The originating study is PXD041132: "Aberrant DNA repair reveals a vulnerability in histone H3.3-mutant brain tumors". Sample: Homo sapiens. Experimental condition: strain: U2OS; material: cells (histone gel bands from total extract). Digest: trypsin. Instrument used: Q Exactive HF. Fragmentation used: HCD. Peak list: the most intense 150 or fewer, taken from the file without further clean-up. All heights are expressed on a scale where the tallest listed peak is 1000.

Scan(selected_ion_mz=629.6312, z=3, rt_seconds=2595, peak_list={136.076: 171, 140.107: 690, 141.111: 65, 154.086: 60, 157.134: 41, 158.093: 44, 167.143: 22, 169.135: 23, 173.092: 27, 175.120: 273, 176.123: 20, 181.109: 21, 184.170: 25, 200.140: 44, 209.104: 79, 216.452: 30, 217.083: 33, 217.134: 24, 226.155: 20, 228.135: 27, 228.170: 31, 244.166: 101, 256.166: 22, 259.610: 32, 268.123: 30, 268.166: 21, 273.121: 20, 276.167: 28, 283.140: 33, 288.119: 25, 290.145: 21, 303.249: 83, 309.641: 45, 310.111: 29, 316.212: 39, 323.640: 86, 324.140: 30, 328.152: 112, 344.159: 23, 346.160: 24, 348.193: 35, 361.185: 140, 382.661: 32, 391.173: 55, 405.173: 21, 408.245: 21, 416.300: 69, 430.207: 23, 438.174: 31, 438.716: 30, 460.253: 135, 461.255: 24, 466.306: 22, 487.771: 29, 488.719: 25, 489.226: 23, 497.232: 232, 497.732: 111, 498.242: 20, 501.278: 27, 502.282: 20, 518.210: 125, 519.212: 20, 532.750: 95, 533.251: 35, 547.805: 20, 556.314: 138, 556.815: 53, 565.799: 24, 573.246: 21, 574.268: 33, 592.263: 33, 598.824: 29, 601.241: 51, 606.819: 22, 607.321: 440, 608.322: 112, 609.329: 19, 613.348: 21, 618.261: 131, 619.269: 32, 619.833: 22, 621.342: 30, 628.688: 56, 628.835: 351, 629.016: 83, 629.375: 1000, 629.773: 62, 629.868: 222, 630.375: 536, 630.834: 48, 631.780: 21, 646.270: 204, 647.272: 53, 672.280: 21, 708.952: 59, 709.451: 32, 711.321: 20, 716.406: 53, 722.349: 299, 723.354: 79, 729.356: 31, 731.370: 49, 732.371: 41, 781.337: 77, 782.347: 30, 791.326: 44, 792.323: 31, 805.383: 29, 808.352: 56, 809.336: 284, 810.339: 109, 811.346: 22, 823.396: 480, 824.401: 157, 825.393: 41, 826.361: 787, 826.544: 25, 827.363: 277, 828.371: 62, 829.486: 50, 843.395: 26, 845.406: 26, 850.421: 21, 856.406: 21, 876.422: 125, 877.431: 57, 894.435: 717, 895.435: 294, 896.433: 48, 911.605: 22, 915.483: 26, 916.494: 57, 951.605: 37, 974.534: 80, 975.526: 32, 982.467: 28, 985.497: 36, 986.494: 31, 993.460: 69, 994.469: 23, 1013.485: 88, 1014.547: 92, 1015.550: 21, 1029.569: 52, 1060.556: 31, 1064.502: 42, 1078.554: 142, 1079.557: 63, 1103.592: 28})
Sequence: HAHGDQYK[Propionyl]ATDFVADR
Conf.: 90%
Mods: propionylation on K8
Theoretical neutral mass: 1885.8707 Da
Precursor mass error: +0.6 ppm
Cleavages seen: 13 of 15
Source protein: Isocitrate dehydrogenase [NADP], mitochondrial (IDH2, P48735)
Position in protein: 173-188
Order not fixed by the main ion series: H1-A2, G4-D5
Fragment annotation: [(175.120, "y_1"), (290.145, "y_2"), (361.185, "y_3"), (460.253, "y_4"), (607.321, "y_5"), (722.349, "y_6"), (823.396, "y_7"), (894.435, "y_8"), (1078.554, "y_9"), (209.104, "b_2"), (346.160, "b_3"), (518.210, "b_5"), (259.610, "b_5 2+"), (646.270, "b_6"), (323.640, "b_6 2+"), (809.336, "b_7"), (405.173, "b_7 2+"), (993.460, "b_8"), (497.232, "b_8 2+"), (1064.502, "b_9"), (532.750, "b_9 2+"), (158.093, "y_1-NH3"), (273.121, "y_2-NH3"), (344.159, "y_3-NH3"), (805.383, "y_7-H2O"), (876.422, "y_8-H2O"), (438.716, "y_8-H2O 2+"), (1060.556, "y_9-H2O"), (328.152, "b_3-H2O"), (791.326, "b_7-H2O"), (488.719, "b_8-NH3 2+"), (574.268, "b_10-H2O 2+"), (631.780, "b_11-H2O 2+"), (181.109, "a_2"), (781.337, "a_7"), (173.092, "internal AT"), (217.083, "internal TD"), (228.170, "internal K[Propionyl]A-CO"), (256.166, "internal K[Propionyl]A"), (288.119, "internal ATD"), (348.193, "internal YK[Propionyl]"), (438.174, "internal HGDQ"), (136.076, "immonium Y"), (176.123, "y_1 isotope"), (324.140, "b_6 2+ isotope"), (461.255, "y_4 isotope"), (497.732, "b_8 2+ isotope"), (519.212, "b_5 isotope"), (533.251, "b_9 2+ isotope"), (608.322, "y_5 isotope"), (609.329, "y_5 2nd isotope"), (647.272, "b_6 isotope"), (723.354, "y_6 isotope"), (782.347, "a_7 isotope"), (792.323, "b_7-H2O isotope"), (810.339, "b_7 isotope"), (811.346, "b_7 2nd isotope"), (824.401, "y_7 isotope"), (877.431, "y_8-H2O isotope"), (895.435, "y_8 isotope"), (896.433, "y_8 2nd isotope"), (994.469, "b_8 isotope"), (1079.557, "y_9 isotope")]